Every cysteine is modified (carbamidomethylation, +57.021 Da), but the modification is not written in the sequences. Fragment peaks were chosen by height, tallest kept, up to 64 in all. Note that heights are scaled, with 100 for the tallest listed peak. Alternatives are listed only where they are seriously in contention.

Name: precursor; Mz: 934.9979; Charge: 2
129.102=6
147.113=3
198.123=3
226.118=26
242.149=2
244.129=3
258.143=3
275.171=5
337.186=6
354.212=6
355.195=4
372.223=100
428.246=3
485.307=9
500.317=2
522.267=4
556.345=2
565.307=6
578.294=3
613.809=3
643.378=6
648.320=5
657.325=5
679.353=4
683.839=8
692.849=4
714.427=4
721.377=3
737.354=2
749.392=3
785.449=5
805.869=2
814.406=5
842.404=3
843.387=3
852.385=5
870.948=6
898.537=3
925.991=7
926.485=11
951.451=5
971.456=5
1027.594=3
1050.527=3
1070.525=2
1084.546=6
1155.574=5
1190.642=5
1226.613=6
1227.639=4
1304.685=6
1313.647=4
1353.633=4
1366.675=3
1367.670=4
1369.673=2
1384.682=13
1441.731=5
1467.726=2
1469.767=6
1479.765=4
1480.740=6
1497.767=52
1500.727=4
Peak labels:
y1 +K	147.11
y2 +Q	275.17
y3 +P	372.22
y4 +L	485.31
y5 +A	556.35
y6 +S	643.38
y8 +AA	785.45
y9 +L	898.54
y11 +YE	1190.64
y12 +N	1304.69
y13 +H	1441.73
y13(2+)	721.38
y15(2+) +GE	814.41
y16(2+) +L	870.95
b4	428.25
b5 +H	565.31
b6 +N	679.35
b7 +Y	842.40
b8 +E	971.46
b9 +L	1084.55
b10 +A	1155.57
b10(2+)	578.29
b11 +A	1226.61
b11(2+)	613.81
b12 +S	1313.65
b12(2+)	657.33
b13 +A	1384.68
b13(2+)	692.85
b14 +L	1497.77
b14(2+)	749.39
y1-H2O	129.10
y2-NH3	258.14
y3-H2O	354.21
y3-NH3	355.20
b12-H2O(2+)	648.32
b13-H2O	1366.68
b13-NH3	1367.67
b13-H2O(2+)	683.84
b14-H2O	1479.77
b14-NH3	1480.74
a14	1469.77
p-H2O(2+)	925.99
p-NH3(2+)	926.49
int(PQ-CO)	198.12
int(PQ)	226.12
Best hit: KLGEHNYELAASALPQK
Confidence: 0.99
Other contenders: -
Molecular formula: C83H133N23O26 | Monoisotopic mass: 1867.9792 Da | Protein: Apolipophorins (100120378, A0A7M7G5E8) | Position in protein: 1188-1204 | Taxon: Nasonia vitripennis
Apparently also in the isolation window: IQQM(+15.99)SSEVVDTNPYSR/2 at m/z 935.44, with b2 242.15, y4 522.27, y6 737.35, y7 852.39, y8 951.45, y9 1050.53, y12 1353.63

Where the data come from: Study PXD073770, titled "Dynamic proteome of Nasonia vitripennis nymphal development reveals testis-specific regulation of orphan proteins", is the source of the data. The origin of the sample is Nasonia vitripennis. Digest: trypsin. Data acquired on Q Exactive HF.